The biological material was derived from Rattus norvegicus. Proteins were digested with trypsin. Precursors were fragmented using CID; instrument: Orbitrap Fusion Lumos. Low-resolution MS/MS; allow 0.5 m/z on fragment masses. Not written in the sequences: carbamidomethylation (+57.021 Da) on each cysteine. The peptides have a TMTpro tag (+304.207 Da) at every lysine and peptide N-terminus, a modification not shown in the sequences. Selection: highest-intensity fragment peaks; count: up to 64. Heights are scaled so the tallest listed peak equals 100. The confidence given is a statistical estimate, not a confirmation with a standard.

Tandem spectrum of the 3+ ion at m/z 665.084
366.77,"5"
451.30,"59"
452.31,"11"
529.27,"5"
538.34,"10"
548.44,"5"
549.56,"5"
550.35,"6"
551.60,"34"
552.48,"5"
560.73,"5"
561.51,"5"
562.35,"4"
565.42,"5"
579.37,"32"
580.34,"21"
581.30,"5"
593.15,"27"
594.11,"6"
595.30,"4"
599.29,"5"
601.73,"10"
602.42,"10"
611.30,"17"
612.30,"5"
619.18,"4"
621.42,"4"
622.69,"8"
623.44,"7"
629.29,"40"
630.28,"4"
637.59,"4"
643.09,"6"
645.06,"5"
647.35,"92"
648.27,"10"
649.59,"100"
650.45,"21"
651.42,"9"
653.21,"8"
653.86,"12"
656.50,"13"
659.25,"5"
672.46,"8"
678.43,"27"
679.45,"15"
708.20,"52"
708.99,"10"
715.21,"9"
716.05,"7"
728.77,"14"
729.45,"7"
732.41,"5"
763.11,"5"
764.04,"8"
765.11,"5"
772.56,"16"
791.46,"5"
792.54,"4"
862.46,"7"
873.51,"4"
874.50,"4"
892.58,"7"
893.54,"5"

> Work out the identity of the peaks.
mz,ion
451.30,y1+
579.37,y2+
678.43,y3+
791.46,y4+
892.58,y5+
551.60,b8++
601.73,b9++
708.20,b11++
649.59,b10-H2O++
452.31,y1+ iso1
679.45,y3+ iso1
893.54,y5+ iso1

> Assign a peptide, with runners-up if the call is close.
LSQALGNITIVQK
Estimated confidence: firm